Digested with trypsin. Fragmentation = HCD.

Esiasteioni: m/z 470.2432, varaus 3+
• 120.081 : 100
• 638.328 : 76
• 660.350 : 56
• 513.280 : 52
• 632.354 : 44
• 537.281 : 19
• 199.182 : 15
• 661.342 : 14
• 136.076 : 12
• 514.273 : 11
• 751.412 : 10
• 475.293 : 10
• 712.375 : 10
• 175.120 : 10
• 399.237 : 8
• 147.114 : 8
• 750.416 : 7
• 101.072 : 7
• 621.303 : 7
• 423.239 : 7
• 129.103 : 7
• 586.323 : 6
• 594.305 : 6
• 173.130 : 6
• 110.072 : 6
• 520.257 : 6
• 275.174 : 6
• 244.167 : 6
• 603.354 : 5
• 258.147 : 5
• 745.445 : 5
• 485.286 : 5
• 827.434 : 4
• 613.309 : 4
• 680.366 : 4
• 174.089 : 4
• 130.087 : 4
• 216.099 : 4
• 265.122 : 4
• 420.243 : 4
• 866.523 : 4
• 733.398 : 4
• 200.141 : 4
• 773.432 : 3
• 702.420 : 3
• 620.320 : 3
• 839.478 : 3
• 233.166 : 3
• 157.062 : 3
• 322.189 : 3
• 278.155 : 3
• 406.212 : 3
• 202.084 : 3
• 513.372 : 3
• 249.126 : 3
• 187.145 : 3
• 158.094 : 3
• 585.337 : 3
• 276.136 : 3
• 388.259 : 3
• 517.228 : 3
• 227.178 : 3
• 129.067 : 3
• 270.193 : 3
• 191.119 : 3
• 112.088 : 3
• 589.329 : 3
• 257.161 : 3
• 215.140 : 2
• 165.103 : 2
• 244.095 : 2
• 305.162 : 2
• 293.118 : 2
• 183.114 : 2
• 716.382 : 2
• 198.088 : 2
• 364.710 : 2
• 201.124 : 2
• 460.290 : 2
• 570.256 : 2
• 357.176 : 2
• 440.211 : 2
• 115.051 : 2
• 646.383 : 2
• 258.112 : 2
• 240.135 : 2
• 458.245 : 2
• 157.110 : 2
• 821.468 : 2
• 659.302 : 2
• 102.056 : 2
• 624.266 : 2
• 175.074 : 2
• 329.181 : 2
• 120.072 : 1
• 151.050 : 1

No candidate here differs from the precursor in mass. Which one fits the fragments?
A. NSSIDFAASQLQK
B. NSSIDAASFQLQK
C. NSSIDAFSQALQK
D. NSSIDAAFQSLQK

NSSIDAAFQSLQK, candidate D.

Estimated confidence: confident, 99%
Fragment ions: 147.114 y1; 275.174 y2; 388.259 y3; 475.293 y4; 603.354 y5; 750.416 y6; 821.468 y7; 202.084 b2; 517.228 b5; 659.302 b7; 129.103 y1-H2O; 130.087 y1-NH3; 257.161 y2-H2O; 258.147 y2-NH3; 585.337 y5-H2O; 586.323 y5-NH3; 733.398 y6-NH3; 570.256 b6-H2O; 174.089 a2; 258.112 DAA internal; 101.072 imm. Q; 120.081 imm. F
Further peaks fit a co-eluting peptide: RLENFITNTFR, 3+, precursor 470.92. Ions: 175.120 y1; 270.193 b2; 322.189 y2; 399.237 b3; 423.239 y3; 513.280 b4; 537.281 y4; 638.328 y5; 660.350 b5; 751.412 y6